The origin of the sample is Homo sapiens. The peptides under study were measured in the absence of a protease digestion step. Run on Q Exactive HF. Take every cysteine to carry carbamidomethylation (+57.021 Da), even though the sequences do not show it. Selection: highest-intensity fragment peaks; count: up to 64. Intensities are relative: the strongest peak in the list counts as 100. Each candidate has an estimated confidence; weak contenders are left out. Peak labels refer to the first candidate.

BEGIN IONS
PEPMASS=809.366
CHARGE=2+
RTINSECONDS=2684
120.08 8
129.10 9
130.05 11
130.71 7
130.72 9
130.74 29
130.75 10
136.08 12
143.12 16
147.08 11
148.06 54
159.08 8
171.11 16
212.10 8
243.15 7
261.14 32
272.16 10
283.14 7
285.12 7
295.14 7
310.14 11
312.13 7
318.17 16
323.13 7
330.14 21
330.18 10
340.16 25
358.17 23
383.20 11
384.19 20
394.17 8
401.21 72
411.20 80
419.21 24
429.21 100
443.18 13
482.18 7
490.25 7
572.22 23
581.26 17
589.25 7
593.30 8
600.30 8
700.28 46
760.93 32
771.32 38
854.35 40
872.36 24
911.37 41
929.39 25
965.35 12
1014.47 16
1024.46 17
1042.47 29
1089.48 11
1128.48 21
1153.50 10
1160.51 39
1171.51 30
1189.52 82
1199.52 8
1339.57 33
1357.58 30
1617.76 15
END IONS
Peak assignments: 148.06 y1 +E, 261.14 y2 +L, 318.17 y3 +G, 419.21 y4 +T, 490.25 y5 +A, 1189.52 y11, 159.08 b2 +AS, 330.14 b5 +GGG, 429.21 b6 +V, 1128.48 b12, 1199.52 b13 +A, 1357.58 b15 +TG, 130.05 y1-H2O, 600.30 y6-H2O, 1171.51 y11-H2O, 312.13 b5-H2O, 411.20 b6-H2O, 1339.57 b15-H2O, 401.21 a6, 143.12 GL-CO internal, 171.11 GL internal, 272.16 TGL internal, 358.17 QATG internal, 443.18 PTDE internal, 572.22 PTDEE internal, 700.28 PTDEEQ internal
Likeliest peptide: ASGGGVPTDEEQATGLE (0.99)
Monoisotopic mass: 1616.7166 Da | Share of listed intensity explained: 56% | Bond coverage: 8 of 16 | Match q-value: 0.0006 | Order not shown by the fragments: A1-S2, P7-Q12